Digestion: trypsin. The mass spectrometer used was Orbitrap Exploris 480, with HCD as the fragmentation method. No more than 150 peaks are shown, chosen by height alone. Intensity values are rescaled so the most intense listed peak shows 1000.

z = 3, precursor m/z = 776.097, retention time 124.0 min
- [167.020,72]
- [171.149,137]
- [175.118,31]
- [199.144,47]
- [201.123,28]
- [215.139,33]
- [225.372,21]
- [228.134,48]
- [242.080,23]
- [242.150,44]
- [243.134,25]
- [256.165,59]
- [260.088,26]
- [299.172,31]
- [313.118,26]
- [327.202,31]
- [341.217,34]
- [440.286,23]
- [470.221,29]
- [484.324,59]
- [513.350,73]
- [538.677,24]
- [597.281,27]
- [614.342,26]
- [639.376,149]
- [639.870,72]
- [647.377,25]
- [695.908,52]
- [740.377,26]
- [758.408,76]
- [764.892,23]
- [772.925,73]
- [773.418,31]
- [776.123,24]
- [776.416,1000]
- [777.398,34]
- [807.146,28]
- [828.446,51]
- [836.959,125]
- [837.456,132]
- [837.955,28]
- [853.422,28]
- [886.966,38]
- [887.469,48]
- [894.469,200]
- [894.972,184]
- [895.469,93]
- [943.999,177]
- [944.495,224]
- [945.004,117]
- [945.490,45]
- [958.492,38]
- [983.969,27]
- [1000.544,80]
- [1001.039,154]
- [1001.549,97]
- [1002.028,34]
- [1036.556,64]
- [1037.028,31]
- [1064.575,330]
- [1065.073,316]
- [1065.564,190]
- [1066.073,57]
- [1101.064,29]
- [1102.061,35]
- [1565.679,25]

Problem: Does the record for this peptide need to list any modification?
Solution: None to report.

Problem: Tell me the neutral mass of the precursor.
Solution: Applying (m/z − 1.00728) × 3 yields 2325.269 Da.

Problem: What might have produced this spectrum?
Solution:
1. VVGALVDQGIFEELTRDVLPR | 99%

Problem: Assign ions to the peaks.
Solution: y1 at 175.118; y4 at 484.324; y10++ at 614.342; y13++ at 772.925; y14++ at 836.959; y15++ at 894.469; y16++ at 943.999; y17++ at 1000.544; y19++ at 1064.575; b2 at 199.144; b3 at 256.165; b4 at 327.202; b5 at 440.286; y14-NH3++ at 828.446; a2 at 171.149; int. LT at 215.139; int. VGA at 228.134; int. GAL at 242.150; int. EL at 243.134; int. QGI at 299.172; int. VGAL at 341.217; y14++ isotope at 837.456; y14++ 2nd isotope at 837.955; y15++ isotope at 894.972; y15++ 2nd isotope at 895.469; y16++ isotope at 944.495; y16++ 2nd isotope at 945.004; y17++ isotope at 1001.039; y17++ 2nd isotope at 1001.549; y19++ isotope at 1065.073

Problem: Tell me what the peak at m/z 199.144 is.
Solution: The ion b2 accounts for m/z 199.144: the first 2 residues (VV), charge 1+.

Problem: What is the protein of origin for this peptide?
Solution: TBC1 domain family member 9B (Tbc1d9b, Q5SVR0), residues 633 to 653.

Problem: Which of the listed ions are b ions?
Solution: b2, b3, b4 and b5.

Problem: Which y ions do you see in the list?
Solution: y1, y4, y10, y13, y14, y15, y16, y17 and y19.